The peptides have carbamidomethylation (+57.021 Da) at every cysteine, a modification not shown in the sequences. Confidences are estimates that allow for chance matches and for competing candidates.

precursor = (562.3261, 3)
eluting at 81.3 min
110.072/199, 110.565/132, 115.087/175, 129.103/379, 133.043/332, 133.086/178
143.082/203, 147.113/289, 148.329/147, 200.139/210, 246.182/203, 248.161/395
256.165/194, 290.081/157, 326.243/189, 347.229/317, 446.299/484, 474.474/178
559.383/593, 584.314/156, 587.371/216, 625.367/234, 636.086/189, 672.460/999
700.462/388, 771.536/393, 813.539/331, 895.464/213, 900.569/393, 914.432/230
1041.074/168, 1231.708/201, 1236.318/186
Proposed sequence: AALAQGLCEVLLVVTK, firm
Modifications: only the fixed ones | Share of listed intensity explained: 64% | Bonds covered: 11 of 15 | Species: Homo sapiens | Precursor neutral mass: 1683.956 Da
Assignments:
115.087 a2
129.103 y1-H2O
133.043 imm. C(cam)
143.082 b2
147.113 y1
248.161 y2
256.165 b3
290.081 internal-CE
326.243 internal-VLL
347.229 y3
446.299 y4
559.383 y5
625.367 b7
672.460 y6
771.536 y7
900.569 y8
914.432 b9

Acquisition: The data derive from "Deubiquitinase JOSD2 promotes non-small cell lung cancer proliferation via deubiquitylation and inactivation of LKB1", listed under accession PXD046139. The sample comes from Homo sapiens. Sample conditions: material: cell lysate affinity pull-down. Cleavage enzyme: trypsin. MS instrument: Q Exactive Plus | fragmentation: HCD.